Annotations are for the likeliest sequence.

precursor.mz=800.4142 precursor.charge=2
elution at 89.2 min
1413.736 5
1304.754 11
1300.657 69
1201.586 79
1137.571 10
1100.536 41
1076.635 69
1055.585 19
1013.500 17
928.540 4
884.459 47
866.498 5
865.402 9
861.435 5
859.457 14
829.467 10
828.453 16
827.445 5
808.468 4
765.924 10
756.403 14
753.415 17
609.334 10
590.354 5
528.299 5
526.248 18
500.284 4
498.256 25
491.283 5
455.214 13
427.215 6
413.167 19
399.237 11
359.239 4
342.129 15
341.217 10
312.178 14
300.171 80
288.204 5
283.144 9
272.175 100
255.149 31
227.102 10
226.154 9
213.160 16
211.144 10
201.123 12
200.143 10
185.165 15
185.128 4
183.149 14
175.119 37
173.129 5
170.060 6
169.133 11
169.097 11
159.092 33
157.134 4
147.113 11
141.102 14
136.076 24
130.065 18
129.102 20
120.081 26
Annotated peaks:
m/z 175.119: y1 +R
m/z 359.239: y3 +LA
m/z 609.334: y5 +SY
m/z 756.403: y6 +F
m/z 827.445: y7 +A
m/z 884.459: y8 +G
m/z 1013.500: y9 +E
m/z 1100.536: y10 +S
m/z 1201.586: y11 +T
m/z 1300.657: y12 +V
m/z 1413.736: y13 +L
m/z 300.171: b2 +WL
m/z 399.237: b3 +V
m/z 500.284: b4 +T
m/z 498.256: y9-H2O^2+
m/z 272.175: a2
m/z 157.134: LA-CO internal
m/z 173.129: VT-CO internal
m/z 185.128: LA internal
m/z 185.165: LV-CO internal
m/z 201.123: VT internal
m/z 213.160: LV internal
m/z 120.081: immonium F
m/z 136.076: immonium Y
m/z 159.092: immonium W
Rank 1: WLVTSEGAFSYLAR (confidence 99%)
Precursor mass error: +2.8 ppm | Intensity explained: 58% | From protein: Periplasmic solute binding protein (Pden_1259, A1B1H0) | Neutral mass: 1598.814 Da

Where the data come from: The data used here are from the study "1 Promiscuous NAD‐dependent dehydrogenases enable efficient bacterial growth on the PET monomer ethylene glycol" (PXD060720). Species sampled: Paracoccus denitrificans SD1. Recorded for this sample: material: cells. Protein digestion was performed with trypsin. MS2 spectra: HCD, acquired on Orbitrap Exploris 480.